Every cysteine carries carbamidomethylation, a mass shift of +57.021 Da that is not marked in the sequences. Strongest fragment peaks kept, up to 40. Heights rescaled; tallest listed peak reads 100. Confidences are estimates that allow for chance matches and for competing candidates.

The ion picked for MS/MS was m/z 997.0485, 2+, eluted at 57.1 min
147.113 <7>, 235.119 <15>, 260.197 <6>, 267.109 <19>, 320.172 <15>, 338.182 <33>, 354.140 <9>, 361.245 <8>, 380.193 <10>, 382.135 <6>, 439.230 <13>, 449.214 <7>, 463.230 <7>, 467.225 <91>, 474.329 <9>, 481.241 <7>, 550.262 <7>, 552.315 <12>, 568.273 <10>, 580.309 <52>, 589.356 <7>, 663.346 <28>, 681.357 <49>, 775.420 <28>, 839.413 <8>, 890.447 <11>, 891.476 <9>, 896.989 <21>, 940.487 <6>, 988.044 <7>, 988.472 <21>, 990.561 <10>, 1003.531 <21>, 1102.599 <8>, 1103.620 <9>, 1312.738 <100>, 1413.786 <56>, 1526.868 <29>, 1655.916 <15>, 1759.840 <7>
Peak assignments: 147.113 y1 +K, 260.197 y2 +L, 361.245 y3 +T, 474.329 y4 +L, 589.356 y5 +D, 775.420 y7 +GE, 890.447 y8 +D, 1003.531 y9 +L, 1102.599 y10 +V, 1312.738 y12 +PL, 1413.786 y13 +T, 1526.868 y14 +I, 1655.916 y15 +E, 896.989 y16++ +H, 338.182 b3 +LSH, 467.225 b4 +E, 580.309 b5 +I, 681.357 b6 +T, 990.561 b9 +PLV, 320.172 b3-H2O, 449.214 b4-H2O, 663.346 b6-H2O, 439.230 a4, 552.315 a5, 988.044 parent-H2O++, 267.109 internal-HE, 354.140 internal-SHE, 380.193 internal-HEI, 481.241 internal-HEIT, 1103.620 y10 M+1
Shortlist:
* LSHEITPLVLDGEDLTLK [99%]
Formula: C89H149N21O30
Calculated mass: 1992.0779 Da
Mass error: +2.3 ppm
Share of listed intensity explained: 88%
Protein's organism: Photorhabdus laumondii
Precursor neutral mass: 1992.082 Da

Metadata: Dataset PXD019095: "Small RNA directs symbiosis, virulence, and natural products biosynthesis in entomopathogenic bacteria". The biological material was derived from Photorhabdus laumondii. Peptides were generated by digestion with trypsin. Which instrument? Q Exactive.